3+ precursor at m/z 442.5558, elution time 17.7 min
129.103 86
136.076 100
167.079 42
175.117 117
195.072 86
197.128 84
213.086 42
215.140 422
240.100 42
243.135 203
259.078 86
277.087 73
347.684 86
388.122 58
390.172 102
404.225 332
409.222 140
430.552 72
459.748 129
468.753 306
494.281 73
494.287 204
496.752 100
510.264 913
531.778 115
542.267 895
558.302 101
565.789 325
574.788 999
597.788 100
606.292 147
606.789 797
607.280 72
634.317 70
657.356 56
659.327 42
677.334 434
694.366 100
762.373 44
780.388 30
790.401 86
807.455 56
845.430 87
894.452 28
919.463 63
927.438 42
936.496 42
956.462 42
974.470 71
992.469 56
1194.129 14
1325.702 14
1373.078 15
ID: LEM(ox)EIAEYRR [99%]
Molecular formula: C56H92N16O19S; Calculated mass: 1324.6445 Da; Mass error: +0.8 ppm; Backbone bonds with an ion: 7 of 9; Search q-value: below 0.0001; Observed mass: 1324.646 Da; Order not shown by the fragments: A6-E7, Y8-R9
Assignments: 574.79 [y9-CH4SO^2+], 542.27 [y8^2+], 606.79 [y9^2+], 677.33 [y5-NH3], 215.14 [a2], 404.23 [y6^2+], 468.75 [y7^2+], 243.14 [b2], 606.29 [y4-NH3], 459.75 [y7-H2O^2+], 175.12 [y1], 390.17 [b3], 136.08 [Y immonium], 597.79 [y9-H2O^2+], 694.37 [y5], 347.68 [y5^2+], 259.08 [EM(ox)-H2O internal], 277.09 [EM(ox) internal], 494.28 [y3], 919.46 [y7-NH3], 807.46 [y6], 936.50 [y7]

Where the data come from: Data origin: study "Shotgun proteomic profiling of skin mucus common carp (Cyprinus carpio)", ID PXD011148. Source organism: Cyprinus carpio. The sample: material: skin mucus; treatment: non-exposed control; group: non-exposed control. The digest was prepared with trypsin. Recorded on TripleTOF 5600.